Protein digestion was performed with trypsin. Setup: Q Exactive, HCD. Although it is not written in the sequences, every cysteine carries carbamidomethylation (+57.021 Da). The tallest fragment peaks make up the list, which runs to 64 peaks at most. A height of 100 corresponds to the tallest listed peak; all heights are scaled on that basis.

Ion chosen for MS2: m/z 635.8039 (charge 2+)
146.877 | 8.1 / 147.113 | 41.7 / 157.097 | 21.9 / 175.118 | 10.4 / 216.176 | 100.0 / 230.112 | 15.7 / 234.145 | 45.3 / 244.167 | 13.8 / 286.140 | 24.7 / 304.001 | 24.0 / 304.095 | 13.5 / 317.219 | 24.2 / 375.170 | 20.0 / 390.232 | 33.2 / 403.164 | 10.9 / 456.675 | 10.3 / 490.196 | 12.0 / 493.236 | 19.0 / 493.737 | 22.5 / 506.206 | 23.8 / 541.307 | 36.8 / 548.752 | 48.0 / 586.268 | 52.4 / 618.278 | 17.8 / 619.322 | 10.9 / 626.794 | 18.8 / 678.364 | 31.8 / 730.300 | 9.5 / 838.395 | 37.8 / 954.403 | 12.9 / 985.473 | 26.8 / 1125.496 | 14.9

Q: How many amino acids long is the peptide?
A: 11 amino acid residues.

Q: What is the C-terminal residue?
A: K, that is, lysine.

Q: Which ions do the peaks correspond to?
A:
  147.11 y1 +K
  317.22 y3 +GI
  541.31 y5 +SH
  678.36 y6 +H
  838.40 y7 +C
  985.47 y8 +F
  493.24 y8++
  586.27 y10++ +GE
  157.10 b2 +VG
  286.14 b3 +E
  730.30 b6 +FCH
  954.40 b8 +SH
  506.21 b9++ +G
  548.75 y9-H2O++
  626.79 precursor-H2O++
  493.74 y8++ 13C

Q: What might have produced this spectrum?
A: VGEFCHSHGIK, firm

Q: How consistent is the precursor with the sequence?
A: Computed m/z 635.8035, giving +0.6 ppm error.

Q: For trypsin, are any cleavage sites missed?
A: Zero.

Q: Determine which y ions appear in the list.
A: y1, y3, y5, y6, y7, y8 and y10.

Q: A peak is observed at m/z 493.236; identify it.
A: The peak at m/z 493.236 comes from y8++, that is, the last 8 residues (FCHSHGIK), charge 2+.